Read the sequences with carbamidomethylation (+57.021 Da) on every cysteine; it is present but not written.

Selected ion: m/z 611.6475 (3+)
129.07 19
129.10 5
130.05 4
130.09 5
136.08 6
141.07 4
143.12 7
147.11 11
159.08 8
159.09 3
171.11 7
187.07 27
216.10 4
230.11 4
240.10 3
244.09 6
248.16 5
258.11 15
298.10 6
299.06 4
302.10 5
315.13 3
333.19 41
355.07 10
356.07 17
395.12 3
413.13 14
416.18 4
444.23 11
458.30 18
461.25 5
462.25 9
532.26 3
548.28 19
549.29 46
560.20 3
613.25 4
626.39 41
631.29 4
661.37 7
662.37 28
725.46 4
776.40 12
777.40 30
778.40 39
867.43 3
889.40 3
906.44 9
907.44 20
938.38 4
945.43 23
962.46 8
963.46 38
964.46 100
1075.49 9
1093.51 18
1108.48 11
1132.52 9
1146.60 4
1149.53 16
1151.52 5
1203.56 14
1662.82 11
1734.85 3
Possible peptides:
- VASDADKEEYVPAPITK (prob. 0.99)
Modified residues: none; Precursor mass error: +0.2 ppm; Share of listed intensity explained: 16%; Bonds covered: 8 of 16; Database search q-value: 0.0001; Organism: Trichoplusia ni; Residues whose order the peaks leave open: S3-K7, E8-Y10, P12-A13, P14-I15
Labelled peaks:
129.07 19 unassigned
129.10 5 y1-H2O
130.05 4 unassigned
130.09 5 y1-NH3
136.08 6 Imm-Y
141.07 4 unassigned
143.12 7 a2
147.11 11 y1
159.08 8 unassigned
159.09 3 unassigned
171.11 7 b2
187.07 27 unassigned
216.10 4 unassigned
230.11 4 unassigned
240.10 3 unassigned
244.09 6 unassigned
248.16 5 y2
258.11 15 unassigned
298.10 6 unassigned
299.06 4 unassigned
302.10 5 unassigned
315.13 3 unassigned
333.19 41 unassigned
355.07 10 unassigned
356.07 17 unassigned
395.12 3 unassigned
413.13 14 unassigned
416.18 4 unassigned
444.23 11 unassigned
458.30 18 y4
461.25 5 unassigned
462.25 9 unassigned
532.26 3 unassigned
548.28 19 unassigned
549.29 46 unassigned
560.20 3 unassigned
613.25 4 unassigned
626.39 41 y6
631.29 4 unassigned
661.37 7 unassigned
662.37 28 unassigned
725.46 4 y7
776.40 12 unassigned
777.40 30 unassigned
778.40 39 unassigned
867.43 3 y16++
889.40 3 unassigned
906.44 9 unassigned
907.44 20 unassigned
938.38 4 unassigned
945.43 23 unassigned
962.46 8 unassigned
963.46 38 unassigned
964.46 100 unassigned
1075.49 9 unassigned
1093.51 18 unassigned
1108.48 11 b10
1132.52 9 unassigned
1146.60 4 y10
1149.53 16 unassigned
1151.52 5 unassigned
1203.56 14 unassigned
1662.82 11 y15
1734.85 3 unassigned

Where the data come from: Organisms in this study: Spodoptera frugiperda and Trichoplusia ni. Sample conditions: strain: High Five; material: cells; extract: tryptic peptides, high pH reversed-phase prefractionated; method: MaxQuant Andromeda peak list, HCD FTMS. The digestion used trypsin. Fragments with a clear isotope pattern were recalculated as singly charged ions.